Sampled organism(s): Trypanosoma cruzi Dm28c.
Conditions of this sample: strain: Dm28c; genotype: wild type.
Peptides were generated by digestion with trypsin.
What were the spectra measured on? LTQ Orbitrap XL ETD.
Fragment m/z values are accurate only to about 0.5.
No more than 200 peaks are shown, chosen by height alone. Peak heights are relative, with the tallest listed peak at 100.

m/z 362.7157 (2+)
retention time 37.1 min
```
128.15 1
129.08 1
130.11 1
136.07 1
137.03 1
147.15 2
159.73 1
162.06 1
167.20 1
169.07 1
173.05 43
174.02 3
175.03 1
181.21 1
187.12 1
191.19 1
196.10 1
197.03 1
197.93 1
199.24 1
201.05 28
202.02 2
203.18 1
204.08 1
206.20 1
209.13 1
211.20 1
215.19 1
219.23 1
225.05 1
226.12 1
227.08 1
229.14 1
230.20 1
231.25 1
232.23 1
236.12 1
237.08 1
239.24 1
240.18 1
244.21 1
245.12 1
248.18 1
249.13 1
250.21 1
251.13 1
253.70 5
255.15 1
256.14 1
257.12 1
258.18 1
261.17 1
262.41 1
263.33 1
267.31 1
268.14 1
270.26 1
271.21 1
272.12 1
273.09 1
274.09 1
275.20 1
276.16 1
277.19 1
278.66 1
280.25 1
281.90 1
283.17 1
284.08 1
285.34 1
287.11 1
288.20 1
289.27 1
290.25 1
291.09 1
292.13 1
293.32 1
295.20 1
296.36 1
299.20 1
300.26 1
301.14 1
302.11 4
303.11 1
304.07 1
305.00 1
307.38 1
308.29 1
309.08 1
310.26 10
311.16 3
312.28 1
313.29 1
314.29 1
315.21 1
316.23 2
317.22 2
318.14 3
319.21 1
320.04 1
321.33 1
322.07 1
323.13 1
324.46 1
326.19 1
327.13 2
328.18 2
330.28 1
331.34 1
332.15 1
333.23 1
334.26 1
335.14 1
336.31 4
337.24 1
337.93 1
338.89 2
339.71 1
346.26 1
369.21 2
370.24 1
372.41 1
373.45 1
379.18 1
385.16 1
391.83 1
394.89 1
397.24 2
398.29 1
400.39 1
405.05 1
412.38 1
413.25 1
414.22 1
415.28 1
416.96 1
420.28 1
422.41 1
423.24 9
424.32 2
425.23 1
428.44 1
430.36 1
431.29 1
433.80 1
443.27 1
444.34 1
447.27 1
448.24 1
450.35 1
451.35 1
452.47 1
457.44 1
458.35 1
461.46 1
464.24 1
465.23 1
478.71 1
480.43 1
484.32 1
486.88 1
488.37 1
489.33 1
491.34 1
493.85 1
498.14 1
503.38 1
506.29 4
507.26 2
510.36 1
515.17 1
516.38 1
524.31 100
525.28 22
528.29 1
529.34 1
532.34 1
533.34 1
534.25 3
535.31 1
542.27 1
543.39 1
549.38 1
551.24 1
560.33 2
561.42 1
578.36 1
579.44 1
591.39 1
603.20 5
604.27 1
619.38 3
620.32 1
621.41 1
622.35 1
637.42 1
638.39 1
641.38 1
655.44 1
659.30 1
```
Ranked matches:
1. SLTPPPL (leaning, 70%)
Peak labels: a2 at 173.05 | b2 at 201.05 | b3 at 302.11 | y4 at 423.24 | y4 M+1 at 424.32 | y5-H2O at 506.29 | y5-H2O M+1 at 507.26 | y5 at 524.31 | y5 M+1 at 525.28 | y6-H2O at 619.38 | y6-H2O M+1 at 620.32